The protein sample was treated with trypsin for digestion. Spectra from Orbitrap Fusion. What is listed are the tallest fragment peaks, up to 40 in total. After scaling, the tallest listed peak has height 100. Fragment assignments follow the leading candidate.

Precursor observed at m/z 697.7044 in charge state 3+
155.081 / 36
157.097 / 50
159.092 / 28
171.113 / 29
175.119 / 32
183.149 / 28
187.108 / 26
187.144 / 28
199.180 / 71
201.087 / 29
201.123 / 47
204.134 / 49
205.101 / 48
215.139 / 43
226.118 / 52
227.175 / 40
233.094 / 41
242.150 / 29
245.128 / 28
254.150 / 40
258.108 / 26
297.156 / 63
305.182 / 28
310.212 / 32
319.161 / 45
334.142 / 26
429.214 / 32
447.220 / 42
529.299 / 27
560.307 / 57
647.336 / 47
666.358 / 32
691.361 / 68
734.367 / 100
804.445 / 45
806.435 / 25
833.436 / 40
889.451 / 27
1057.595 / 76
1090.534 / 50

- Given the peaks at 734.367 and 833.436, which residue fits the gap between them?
  The step is 99.069; valine (V) has residue mass 99.068 and matches it.

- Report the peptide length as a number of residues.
  Length: 20 residues.

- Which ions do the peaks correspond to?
  * 204.13 = y2 +GK
* 319.16 = y3 +D
* 647.34 = y6 +SLQ
* 734.37 = y7 +S
* 833.44 = y8 +V
* 1090.53 = y11 +GAE
* 233.09 = b2 +TM
* 334.14 = b3 +T
* 447.22 = b4 +L
* 560.31 = b5 +L
* 187.11 = y2-NH3
* 429.21 = b4-H2O
* 205.10 = a2
* 242.15 = int(LGA)
* 258.11 = int(GAE)

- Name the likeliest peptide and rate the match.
  TMTLLLQSLGAEVSSLQDGK
How sure: almost certain

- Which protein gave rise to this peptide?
  UDP-N-acetylglucosamine 1-carboxyvinyltransferase (murA, Q5LL90, Ruegeria pomeroyi), residues 52 to 71.

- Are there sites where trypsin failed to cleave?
  No.